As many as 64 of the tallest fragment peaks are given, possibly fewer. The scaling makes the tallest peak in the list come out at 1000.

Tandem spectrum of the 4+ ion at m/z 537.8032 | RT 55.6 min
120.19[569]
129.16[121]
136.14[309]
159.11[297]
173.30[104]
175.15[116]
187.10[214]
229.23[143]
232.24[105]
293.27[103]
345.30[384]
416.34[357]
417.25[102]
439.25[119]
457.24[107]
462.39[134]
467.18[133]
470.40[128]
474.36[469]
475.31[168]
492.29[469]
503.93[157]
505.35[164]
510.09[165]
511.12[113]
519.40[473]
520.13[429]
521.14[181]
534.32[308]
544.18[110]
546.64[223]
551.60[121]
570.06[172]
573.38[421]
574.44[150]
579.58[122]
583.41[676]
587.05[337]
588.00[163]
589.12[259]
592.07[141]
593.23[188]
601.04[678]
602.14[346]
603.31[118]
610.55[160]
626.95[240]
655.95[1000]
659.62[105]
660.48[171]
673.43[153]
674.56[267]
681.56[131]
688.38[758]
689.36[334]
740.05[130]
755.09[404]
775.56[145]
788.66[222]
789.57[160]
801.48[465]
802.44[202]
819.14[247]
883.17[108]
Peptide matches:
#1 ARKQIVAGVNYFLDVELGR (0.99)
PTMs: none; Chemical formula: C97H158N28O27; Monoisotopic mass: 2147.1851 Da; Intensity explained: 40%; Backbone bonds with an ion: 10 of 18; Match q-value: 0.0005; Neutral mass: 2147.184 Da
Annotation:
120.19[569] = imm F
129.16[121] = none
136.14[309] = imm Y
159.11[297] = none
173.30[104] = y3²⁺
175.15[116] = y1
187.10[214] = none
229.23[143] = none
232.24[105] = y2
293.27[103] = none
345.30[384] = y3
416.34[357] = none
417.25[102] = none
439.25[119] = none
457.24[107] = y4-NH3
462.39[134] = b9²⁺
467.18[133] = none
470.40[128] = none
474.36[469] = y4
475.31[168] = y4 isotope
492.29[469] = none
503.93[157] = none
505.35[164] = none
510.09[165] = none
511.12[113] = none
519.40[473] = b10²⁺
520.13[429] = none
521.14[181] = none
534.32[308] = none
544.18[110] = none
546.64[223] = none
551.60[121] = none
570.06[172] = none
573.38[421] = y5
574.44[150] = y5 isotope
579.58[122] = none
583.41[676] = none
587.05[337] = none
588.00[163] = none
589.12[259] = none
592.07[141] = b11-H2O²⁺
593.23[188] = none
601.04[678] = b11²⁺
602.14[346] = none
603.31[118] = none
610.55[160] = none
626.95[240] = none
655.95[1000] = none
659.62[105] = none
660.48[171] = none
673.43[153] = none
674.56[267] = b12²⁺
681.56[131] = none
688.38[758] = y6
689.36[334] = y6 isotope
740.05[130] = none
755.09[404] = none
775.56[145] = none
788.66[222] = b14²⁺
789.57[160] = none
801.48[465] = y7
802.44[202] = y7 isotope
819.14[247] = none
883.17[108] = none

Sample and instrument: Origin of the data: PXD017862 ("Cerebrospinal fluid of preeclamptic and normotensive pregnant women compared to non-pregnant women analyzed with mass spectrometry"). Source organism: Homo sapiens. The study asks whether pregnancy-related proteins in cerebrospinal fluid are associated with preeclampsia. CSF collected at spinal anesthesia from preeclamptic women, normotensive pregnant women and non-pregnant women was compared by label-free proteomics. Experimental condition: material: cerebrospinal fluid. Protease for the digest: trypsin. Fragmentation by HCD; spectra measured on Orbitrap Fusion Lumos. Fragment m/z values are accurate only to about 0.5.